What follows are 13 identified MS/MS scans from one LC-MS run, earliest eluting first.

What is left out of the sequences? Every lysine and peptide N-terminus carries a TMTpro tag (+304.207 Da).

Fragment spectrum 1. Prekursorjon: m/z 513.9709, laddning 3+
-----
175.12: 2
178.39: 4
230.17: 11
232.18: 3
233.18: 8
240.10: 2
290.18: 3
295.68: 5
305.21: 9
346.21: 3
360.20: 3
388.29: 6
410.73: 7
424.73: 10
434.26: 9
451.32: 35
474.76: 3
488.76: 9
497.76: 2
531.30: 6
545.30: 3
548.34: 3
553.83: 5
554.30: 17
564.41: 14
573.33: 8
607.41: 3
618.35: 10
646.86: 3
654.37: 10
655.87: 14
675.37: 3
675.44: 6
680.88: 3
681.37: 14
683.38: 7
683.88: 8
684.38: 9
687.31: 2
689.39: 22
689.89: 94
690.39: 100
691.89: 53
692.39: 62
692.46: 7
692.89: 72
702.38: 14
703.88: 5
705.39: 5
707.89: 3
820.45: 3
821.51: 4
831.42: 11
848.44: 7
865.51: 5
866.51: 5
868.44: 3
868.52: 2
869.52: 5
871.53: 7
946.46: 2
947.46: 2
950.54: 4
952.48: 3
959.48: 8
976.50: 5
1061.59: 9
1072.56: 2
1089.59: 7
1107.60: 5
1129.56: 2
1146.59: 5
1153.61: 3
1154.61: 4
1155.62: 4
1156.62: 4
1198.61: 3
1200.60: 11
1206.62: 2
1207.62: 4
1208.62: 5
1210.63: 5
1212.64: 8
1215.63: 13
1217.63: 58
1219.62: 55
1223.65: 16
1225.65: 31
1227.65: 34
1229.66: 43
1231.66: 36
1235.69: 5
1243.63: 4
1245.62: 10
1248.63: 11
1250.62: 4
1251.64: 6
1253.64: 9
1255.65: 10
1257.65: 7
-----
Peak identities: 451.32 is y1 | 564.41 is y2 | 692.46 is y3 | 821.51 is y4 | 950.54 is y5 | 553.83 is y6²⁺ | 434.26 is b1 | 295.68 is b2²⁺ | 360.20 is b3²⁺ | 848.44 is b4 | 424.73 is b4²⁺ | 976.50 is b5 | 488.76 is b5²⁺ | 1089.59 is b6 | 545.30 is b6²⁺ | 675.44 is y3-NH3 | 573.33 is b2-NH3 | 702.38 is b3-NH3 | 831.42 is b4-NH3 | 959.48 is b5-NH3 | 1072.56 is b6-NH3 | 820.45 is a4 | 1061.59 is a6 | 305.21 is intact tag
Top hit: EREEQLK
Probability: 90%
Other contenders: -

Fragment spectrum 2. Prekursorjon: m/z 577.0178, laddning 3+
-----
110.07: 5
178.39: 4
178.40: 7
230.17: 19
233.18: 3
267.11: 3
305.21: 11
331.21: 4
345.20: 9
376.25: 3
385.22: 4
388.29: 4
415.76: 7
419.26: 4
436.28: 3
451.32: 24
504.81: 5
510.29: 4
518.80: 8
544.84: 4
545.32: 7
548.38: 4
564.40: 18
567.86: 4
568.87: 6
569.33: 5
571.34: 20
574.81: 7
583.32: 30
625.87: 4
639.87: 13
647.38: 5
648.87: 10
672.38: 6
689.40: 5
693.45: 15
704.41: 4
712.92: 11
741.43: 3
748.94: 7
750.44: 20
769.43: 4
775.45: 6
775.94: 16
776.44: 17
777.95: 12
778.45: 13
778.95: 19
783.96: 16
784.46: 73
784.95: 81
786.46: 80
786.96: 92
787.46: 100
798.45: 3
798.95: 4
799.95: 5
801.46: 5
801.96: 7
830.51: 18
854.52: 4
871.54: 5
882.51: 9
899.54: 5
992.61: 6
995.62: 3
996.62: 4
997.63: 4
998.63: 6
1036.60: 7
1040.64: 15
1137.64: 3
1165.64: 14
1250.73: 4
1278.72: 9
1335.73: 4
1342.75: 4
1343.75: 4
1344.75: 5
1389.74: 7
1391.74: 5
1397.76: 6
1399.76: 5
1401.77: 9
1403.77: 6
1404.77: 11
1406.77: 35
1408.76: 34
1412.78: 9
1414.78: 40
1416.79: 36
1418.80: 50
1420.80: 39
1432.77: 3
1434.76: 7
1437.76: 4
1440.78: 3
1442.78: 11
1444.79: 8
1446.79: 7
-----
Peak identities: 451.32 is y1 | 564.40 is y2 | 693.45 is y3 | 830.51 is y4 | 415.76 is y4²⁺ | 1040.64 is y6 | 419.26 is b1 | 689.40 is b3 | 345.20 is b3²⁺ | 786.46 is b4 | 899.54 is b5 | 1036.60 is b6 | 518.80 is b6²⁺ | 1165.64 is b7 | 583.32 is b7²⁺ | 1278.72 is b8 | 639.87 is b8²⁺ | 647.38 is y8-NH3²⁺ | 672.38 is b3-NH3 | 769.43 is b4-NH3 | 385.22 is b4-NH3²⁺ | 882.51 is b5-NH3 | 510.29 is b6-NH3²⁺ | 574.81 is b7-NH3²⁺ | 871.54 is a5 | 1137.64 is a7 | 1250.73 is a8 | 571.34 is parent-NH3³⁺ | 110.07 is imm(H) | 305.21 is intact tag
Top hit: NNRPIHEIK
Probability: 99%
Other contenders: -

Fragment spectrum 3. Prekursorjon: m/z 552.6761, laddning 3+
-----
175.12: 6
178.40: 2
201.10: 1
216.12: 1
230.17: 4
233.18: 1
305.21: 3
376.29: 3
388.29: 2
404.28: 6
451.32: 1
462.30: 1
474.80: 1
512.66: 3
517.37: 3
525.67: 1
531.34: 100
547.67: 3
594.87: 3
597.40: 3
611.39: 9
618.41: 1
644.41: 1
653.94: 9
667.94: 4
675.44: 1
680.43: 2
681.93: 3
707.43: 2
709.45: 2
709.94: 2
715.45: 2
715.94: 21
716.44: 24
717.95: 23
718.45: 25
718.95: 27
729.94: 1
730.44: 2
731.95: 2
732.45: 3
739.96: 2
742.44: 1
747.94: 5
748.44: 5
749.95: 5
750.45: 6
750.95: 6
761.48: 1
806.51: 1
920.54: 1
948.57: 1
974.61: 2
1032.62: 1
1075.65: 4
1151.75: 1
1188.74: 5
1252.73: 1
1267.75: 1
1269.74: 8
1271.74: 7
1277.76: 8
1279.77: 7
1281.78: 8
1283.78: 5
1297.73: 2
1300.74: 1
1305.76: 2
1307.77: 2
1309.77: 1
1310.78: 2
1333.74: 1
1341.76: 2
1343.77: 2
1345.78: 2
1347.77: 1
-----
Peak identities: 175.12 is y1 | 1252.73 is y8 | 404.28 is b1 | 517.37 is b2 | 618.41 is b3 | 675.44 is b4 | 611.39 is b6²⁺ | 667.94 is b7²⁺ | 974.61 is y6-CH4SO | 1075.65 is y7-CH4SO | 1188.74 is y8-CH4SO | 732.45 is b8-H2O²⁺ | 376.29 is a1 | 531.34 is parent-CH4SO³⁺ | 305.21 is intact tag
Top hit: VITGNKIM(+15.99)R
Probability: 90%
Other contenders: -

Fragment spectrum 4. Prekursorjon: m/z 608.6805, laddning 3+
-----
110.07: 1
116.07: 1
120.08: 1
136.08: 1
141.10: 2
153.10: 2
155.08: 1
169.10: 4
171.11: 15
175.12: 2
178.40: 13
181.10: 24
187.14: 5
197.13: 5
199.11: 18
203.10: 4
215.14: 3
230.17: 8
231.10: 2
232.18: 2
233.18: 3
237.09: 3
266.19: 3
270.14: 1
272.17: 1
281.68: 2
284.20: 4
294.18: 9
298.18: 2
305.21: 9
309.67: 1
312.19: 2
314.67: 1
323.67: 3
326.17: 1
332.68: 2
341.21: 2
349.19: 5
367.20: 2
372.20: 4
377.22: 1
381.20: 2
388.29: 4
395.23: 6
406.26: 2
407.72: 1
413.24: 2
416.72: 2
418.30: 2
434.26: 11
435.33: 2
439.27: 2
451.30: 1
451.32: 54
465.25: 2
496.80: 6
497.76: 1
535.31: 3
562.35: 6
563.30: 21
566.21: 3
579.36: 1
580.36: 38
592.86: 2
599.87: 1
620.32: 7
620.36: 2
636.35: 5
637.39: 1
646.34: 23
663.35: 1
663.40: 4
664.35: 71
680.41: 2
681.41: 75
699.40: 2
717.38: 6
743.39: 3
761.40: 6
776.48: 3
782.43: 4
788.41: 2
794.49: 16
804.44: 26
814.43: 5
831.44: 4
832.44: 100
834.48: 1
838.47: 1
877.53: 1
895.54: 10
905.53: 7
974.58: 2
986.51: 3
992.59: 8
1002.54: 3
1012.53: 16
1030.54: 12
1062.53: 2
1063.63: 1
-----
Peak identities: 451.32 is y1 | 580.36 is y2 | 681.41 is y3 | 341.21 is y3²⁺ | 794.49 is y4 | 895.54 is y5 | 992.59 is y6 | 496.80 is y6²⁺ | 1063.63 is y7 | 434.26 is b1 | 563.30 is b2 | 664.35 is b3 | 761.40 is b4 | 832.44 is b5 | 1030.54 is b7 | 562.35 is y2-H2O | 281.68 is y2-H2O²⁺ | 663.40 is y3-H2O | 776.48 is y4-H2O | 877.53 is y5-H2O | 439.27 is y5-H2O²⁺ | 974.58 is y6-H2O | 646.34 is b3-H2O | 743.39 is b4-H2O | 814.43 is b5-H2O | 1012.53 is b7-H2O | 406.26 is a1 | 535.31 is a2 | 636.35 is a3 | 804.44 is a5 | 1002.54 is a7 | 141.10 is internal-PA-CO | 169.10 is internal-PA | 171.11 is internal-TP-CO | 181.10 is internal-TP-H2O | 187.14 is internal-TI-CO | 197.13 is internal-TI-H2O | 199.11 is internal-TP | 203.10 is internal-ET-CO | 215.14 is internal-TI | 231.10 is internal-ET | 270.14 is internal-TPA | 294.18 is internal-PTI-H2O | 312.19 is internal-PTI | 367.20 is internal-TPAP | 413.24 is internal-PTIT | 305.21 is intact tag
Top hit: EETPAPTITEK
Probability: 99%
Other contenders: -

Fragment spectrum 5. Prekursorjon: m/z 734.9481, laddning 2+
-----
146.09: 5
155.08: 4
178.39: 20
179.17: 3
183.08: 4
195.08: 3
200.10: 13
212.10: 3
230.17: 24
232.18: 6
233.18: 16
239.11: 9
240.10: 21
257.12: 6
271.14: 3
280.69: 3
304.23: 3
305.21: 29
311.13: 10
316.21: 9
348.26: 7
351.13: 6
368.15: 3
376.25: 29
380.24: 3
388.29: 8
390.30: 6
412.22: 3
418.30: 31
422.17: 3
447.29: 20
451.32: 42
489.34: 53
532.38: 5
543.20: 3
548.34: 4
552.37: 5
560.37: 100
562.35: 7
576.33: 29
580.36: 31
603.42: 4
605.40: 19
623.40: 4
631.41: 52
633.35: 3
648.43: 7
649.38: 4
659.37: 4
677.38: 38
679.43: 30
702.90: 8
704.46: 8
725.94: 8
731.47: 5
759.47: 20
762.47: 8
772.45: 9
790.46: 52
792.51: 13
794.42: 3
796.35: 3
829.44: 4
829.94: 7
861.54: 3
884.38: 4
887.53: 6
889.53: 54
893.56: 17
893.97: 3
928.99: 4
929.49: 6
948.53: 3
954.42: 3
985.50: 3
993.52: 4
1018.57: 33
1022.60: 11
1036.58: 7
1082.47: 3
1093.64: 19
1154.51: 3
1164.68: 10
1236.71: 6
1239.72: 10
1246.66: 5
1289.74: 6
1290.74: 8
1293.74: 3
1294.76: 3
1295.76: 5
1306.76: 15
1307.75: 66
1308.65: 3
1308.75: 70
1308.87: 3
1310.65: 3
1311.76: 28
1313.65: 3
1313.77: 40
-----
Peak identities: 451.32 is y1 | 580.36 is y2 | 679.43 is y3 | 792.51 is y4 | 893.56 is y5 | 1022.60 is y6 | 1093.64 is y7 | 376.25 is b1 | 447.29 is b2 | 576.33 is b3 | 677.38 is b4 | 790.46 is b5 | 889.53 is b6 | 1018.57 is b7 | 562.35 is y2-H2O | 659.37 is b4-H2O | 772.45 is b5-H2O | 348.26 is a1 | 548.34 is a3 | 649.38 is a4 | 762.47 is a5 | 861.54 is a6 | 725.94 is parent-H2O²⁺ | 305.21 is intact tag
Top hit: AAETLVEK
Probability: 99%
Other contenders: -

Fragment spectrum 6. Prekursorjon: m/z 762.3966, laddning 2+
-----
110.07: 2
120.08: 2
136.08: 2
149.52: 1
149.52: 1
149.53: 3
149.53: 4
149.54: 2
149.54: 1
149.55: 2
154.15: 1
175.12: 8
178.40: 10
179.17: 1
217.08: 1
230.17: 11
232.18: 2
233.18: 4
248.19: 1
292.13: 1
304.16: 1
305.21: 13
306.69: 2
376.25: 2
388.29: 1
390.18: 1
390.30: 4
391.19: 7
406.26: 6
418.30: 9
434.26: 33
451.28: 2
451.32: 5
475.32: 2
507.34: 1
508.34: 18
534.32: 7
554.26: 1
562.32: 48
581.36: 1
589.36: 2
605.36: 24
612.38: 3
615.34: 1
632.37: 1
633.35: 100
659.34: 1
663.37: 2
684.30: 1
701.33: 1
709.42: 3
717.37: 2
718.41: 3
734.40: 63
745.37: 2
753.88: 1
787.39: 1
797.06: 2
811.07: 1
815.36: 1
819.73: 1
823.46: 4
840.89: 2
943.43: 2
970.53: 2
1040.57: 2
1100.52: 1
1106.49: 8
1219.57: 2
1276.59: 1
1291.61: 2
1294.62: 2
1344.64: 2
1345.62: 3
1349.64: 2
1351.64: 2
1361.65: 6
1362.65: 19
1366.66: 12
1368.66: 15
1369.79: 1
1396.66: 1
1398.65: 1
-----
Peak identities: 175.12 is y1 | 304.16 is y2 | 391.19 is y3 | 554.26 is y4 | 701.33 is y5 | 815.36 is y6 | 943.43 is y7 | 1106.49 is y8 | 418.30 is b1 | 581.36 is b2 | 709.42 is b3 | 823.46 is b4 | 970.53 is b5 | 684.30 is y5-NH3 | 390.30 is a1 | 753.88 is parent-NH3²⁺ | 120.08 is imm(F) | 136.08 is imm(Y) | 305.21 is intact tag
Top hit: IYQNFYSER
Probability: 90%
Other contenders: -

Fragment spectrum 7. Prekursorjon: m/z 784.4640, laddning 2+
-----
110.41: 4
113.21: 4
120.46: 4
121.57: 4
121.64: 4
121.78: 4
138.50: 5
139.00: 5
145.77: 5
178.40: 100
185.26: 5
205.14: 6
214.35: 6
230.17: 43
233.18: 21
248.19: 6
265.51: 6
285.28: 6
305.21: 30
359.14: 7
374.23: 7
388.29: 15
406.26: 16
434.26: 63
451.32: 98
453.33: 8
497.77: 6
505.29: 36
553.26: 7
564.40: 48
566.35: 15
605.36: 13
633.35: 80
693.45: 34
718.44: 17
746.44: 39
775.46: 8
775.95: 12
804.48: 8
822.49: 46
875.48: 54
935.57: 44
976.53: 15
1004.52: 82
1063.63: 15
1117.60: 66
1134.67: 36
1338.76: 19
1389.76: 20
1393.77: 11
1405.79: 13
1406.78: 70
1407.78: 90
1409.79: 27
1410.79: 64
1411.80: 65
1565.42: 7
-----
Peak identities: 451.32 is y1 | 564.40 is y2 | 693.45 is y3 | 822.49 is y4 | 935.57 is y5 | 1063.63 is y6 | 1134.67 is y7 | 434.26 is b1 | 505.29 is b2 | 633.35 is b3 | 746.44 is b4 | 875.48 is b5 | 1004.52 is b6 | 1117.60 is b7 | 804.48 is y4-H2O | 406.26 is a1 | 605.36 is a3 | 718.44 is a4 | 976.53 is a6 | 775.46 is parent-H2O²⁺ | 775.95 is parent-NH3²⁺ | 305.21 is intact tag
Top hit: EAQIEELK
Probability: 99%
Other contenders: -

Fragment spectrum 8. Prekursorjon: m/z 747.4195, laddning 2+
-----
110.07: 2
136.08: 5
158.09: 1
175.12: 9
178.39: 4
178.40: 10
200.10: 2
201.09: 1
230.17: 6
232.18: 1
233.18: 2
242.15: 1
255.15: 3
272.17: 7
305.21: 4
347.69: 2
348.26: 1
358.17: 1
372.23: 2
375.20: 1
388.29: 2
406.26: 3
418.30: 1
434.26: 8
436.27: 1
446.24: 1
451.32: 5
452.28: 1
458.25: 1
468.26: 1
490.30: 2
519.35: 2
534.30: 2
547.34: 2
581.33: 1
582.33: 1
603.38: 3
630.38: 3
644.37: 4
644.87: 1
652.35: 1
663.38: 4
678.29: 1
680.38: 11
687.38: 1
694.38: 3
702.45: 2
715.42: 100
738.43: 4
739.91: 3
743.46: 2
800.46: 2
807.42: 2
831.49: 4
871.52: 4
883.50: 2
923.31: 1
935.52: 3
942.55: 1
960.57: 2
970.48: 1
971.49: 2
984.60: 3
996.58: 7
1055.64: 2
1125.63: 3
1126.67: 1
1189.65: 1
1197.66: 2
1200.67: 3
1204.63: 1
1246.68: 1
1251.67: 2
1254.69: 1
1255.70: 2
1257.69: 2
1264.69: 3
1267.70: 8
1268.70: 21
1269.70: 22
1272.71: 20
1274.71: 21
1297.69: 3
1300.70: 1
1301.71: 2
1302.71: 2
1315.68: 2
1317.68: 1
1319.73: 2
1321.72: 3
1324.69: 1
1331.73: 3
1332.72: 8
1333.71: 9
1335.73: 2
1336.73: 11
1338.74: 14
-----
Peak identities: 175.12 is y1 | 375.20 is y3 | 446.24 is y4 | 687.38 is y6 | 800.46 is y7 | 434.26 is b1 | 547.34 is b2 | 694.38 is b3 | 935.52 is b5 | 1319.73 is b9 | 158.09 is y1-NH3 | 358.17 is y3-NH3 | 883.50 is y8-CH4SO | 996.58 is y9-CH4SO | 630.38 is b3-CH4SO | 743.46 is b4-CH4SO | 871.52 is b5-CH4SO | 984.60 is b6-CH4SO | 1055.64 is b7-CH4SO | 1126.67 is b8-CH4SO | 1301.71 is b9-H2O | 406.26 is a1 | 519.35 is a2 | 715.42 is parent-CH4SO²⁺ | 305.21 is intact tag | 1302.71 is b9-H2O 13C
Top hit: ELM(+15.99)LQLAAER
Probability: 90%
Other contenders: -

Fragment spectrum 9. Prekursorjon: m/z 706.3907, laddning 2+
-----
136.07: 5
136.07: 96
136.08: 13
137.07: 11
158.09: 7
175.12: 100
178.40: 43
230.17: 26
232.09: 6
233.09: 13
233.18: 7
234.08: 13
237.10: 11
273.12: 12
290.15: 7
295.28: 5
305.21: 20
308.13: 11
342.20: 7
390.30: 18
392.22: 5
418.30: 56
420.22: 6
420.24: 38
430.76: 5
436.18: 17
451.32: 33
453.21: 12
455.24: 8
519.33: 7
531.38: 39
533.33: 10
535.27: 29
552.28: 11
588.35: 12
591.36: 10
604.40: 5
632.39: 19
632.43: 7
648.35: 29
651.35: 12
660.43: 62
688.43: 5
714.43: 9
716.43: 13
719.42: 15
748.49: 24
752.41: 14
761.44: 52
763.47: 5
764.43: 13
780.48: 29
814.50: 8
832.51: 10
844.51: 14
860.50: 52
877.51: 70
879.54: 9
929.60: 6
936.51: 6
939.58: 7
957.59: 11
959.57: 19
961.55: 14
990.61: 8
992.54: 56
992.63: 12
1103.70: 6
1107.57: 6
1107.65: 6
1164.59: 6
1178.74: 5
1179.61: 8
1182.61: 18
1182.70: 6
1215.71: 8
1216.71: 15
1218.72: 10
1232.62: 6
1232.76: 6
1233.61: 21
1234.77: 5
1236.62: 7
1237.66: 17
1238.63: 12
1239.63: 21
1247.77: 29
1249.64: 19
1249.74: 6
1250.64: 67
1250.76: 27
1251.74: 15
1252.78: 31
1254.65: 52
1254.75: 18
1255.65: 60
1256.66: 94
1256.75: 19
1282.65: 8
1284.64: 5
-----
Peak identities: 175.12 is y1 | 290.15 is y2 | 453.21 is y3 | 552.28 is y4 | 651.35 is y5 | 764.43 is y6 | 877.51 is y7 | 992.54 is y8 | 420.24 is b1 | 535.27 is b2 | 648.35 is b3 | 761.44 is b4 | 860.50 is b5 | 959.57 is b6 | 1237.66 is b8 | 158.09 is y1-NH3 | 273.12 is y2-NH3 | 436.18 is y3-NH3 | 832.51 is a5 | 342.20 is internal-DIL | 136.08 is imm(Y) | 305.21 is intact tag
Top hit: DDILVVYDR
Probability: 99%
Other contenders: -

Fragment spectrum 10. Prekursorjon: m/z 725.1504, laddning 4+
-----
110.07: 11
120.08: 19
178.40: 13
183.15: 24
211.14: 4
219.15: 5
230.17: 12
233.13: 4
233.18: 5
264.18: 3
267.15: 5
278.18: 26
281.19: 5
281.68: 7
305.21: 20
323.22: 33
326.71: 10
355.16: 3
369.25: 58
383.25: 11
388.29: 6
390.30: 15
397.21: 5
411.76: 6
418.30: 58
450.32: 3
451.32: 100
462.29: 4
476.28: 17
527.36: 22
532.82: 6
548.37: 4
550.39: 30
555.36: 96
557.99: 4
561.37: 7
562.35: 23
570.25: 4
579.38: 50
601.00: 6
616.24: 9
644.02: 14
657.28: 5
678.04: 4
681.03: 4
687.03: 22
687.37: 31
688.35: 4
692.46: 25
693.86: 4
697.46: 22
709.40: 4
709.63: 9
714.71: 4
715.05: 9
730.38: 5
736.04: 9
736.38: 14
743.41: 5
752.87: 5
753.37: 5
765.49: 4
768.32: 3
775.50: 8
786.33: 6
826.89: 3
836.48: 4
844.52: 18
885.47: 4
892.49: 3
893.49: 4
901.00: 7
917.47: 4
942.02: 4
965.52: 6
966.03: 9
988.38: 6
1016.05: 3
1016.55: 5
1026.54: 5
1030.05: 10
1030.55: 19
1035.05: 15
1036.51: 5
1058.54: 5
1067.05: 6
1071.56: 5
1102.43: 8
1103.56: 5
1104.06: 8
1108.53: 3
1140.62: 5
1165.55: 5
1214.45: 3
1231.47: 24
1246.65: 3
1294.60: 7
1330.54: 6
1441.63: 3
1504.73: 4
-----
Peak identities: 451.32 is y1 | 765.49 is y4 | 383.25 is y4²⁺ | 411.76 is y5²⁺ | 532.82 is y7²⁺ | 476.28 is b2 | 709.40 is b7²⁺ | 917.47 is b11²⁺ | 1067.05 is b14²⁺ | 1030.05 is b13-NH3²⁺ | 1058.54 is b14-NH3²⁺ | 110.07 is imm(H) | 1030.55 is b13-NH3²⁺ 13C
Top hit: GNHKQDEVSTEELGNVTK
Probability: 90%
Other contenders: -

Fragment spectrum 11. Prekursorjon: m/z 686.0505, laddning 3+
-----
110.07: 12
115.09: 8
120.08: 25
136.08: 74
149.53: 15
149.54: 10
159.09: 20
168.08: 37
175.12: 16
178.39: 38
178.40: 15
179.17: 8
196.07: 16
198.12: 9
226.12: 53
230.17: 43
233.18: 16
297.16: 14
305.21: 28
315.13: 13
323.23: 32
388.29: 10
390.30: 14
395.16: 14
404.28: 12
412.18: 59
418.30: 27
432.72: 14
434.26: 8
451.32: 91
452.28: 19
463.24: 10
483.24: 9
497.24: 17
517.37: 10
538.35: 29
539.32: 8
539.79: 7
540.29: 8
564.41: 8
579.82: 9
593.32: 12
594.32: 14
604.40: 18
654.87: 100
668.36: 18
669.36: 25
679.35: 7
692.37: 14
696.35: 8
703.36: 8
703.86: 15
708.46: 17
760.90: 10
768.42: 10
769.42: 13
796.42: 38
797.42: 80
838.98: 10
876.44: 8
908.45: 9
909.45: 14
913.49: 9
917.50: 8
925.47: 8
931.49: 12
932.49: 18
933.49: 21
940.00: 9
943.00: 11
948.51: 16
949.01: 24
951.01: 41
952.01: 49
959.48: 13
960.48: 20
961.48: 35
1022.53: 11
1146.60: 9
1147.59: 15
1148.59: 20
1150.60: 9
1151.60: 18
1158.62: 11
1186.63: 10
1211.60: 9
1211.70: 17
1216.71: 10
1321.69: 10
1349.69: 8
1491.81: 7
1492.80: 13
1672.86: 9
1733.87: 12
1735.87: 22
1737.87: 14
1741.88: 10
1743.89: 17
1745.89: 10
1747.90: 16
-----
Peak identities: 451.32 is y1 | 538.35 is y2 | 708.46 is y4 | 796.42 is b4 | 925.47 is b5 | 463.24 is b5²⁺ | 593.32 is b7²⁺ | 703.36 is b9²⁺ | 908.45 is b5-NH3 | 120.08 is imm(F) | 136.08 is imm(Y) | 305.21 is intact tag
Top hit: YRDGELFYGLSK
Probability: 98%
Other contenders: -

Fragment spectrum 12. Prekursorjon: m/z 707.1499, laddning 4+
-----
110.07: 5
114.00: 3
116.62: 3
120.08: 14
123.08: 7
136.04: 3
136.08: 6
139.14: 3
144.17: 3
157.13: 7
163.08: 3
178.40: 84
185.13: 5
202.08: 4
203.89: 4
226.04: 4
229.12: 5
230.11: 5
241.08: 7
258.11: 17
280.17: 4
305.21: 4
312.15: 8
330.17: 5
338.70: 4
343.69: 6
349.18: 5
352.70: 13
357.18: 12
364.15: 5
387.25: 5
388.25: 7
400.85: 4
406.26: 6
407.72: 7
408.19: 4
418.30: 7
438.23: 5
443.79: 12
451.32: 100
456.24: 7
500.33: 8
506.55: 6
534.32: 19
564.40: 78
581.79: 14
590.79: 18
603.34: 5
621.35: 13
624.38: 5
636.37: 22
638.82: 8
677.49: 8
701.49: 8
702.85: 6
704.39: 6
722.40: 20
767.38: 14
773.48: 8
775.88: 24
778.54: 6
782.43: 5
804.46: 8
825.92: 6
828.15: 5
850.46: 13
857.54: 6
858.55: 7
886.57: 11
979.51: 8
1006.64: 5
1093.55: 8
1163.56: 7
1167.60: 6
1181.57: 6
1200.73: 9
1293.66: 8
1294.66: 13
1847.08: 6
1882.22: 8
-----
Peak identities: 451.32 is y1 | 564.40 is y2 | 677.49 is y3 | 778.54 is y4 | 1006.64 is y6 | 1847.08 is y14 | 406.26 is b1 | 534.32 is b2 | 621.35 is b3 | 722.40 is b4 | 850.46 is b5 | 979.51 is b6 | 1093.55 is b7 | 1293.66 is b9 | 603.34 is b3-H2O | 704.39 is b4-H2O | 312.15 is internal-IDT-H2O | 330.17 is internal-IDT | 357.18 is internal-QEV | 456.24 is internal-QEVV | 305.21 is intact tag
Top hit: TQSTQENSLQEVVAIDTLLK
Probability: 99%
Other contenders: -

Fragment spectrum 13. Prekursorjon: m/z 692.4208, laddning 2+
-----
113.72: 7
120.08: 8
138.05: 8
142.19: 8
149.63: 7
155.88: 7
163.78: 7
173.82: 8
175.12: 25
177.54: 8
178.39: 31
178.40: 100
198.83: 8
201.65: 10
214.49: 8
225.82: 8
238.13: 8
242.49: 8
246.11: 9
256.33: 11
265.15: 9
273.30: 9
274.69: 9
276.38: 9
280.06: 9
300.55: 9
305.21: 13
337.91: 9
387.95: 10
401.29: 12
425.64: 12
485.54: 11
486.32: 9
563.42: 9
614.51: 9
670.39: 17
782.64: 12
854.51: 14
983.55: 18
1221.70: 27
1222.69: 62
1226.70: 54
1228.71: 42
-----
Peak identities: 175.12 is y1 | 401.29 is y3 | 670.39 is b3 | 854.51 is b5 | 983.55 is b6 | 120.08 is imm(F) | 305.21 is intact tag
Top hit: FFAIAEIIR
Probability: 90%
Other contenders: -

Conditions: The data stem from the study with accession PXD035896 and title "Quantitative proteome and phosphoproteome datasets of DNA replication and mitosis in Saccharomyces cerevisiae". This sample is of Saccharomyces cerevisiae origin. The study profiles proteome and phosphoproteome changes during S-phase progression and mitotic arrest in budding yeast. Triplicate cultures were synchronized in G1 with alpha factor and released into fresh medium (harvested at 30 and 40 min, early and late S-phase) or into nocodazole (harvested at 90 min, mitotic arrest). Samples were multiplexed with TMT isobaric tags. Sample details: strain: W303; material: cells; genotype: wild type; medium: YEPD (yeast extract, peptone, glucose); method: TMT isobaric labelling. The peptides come from proteins digested with trypsin. Fragmented using HCD.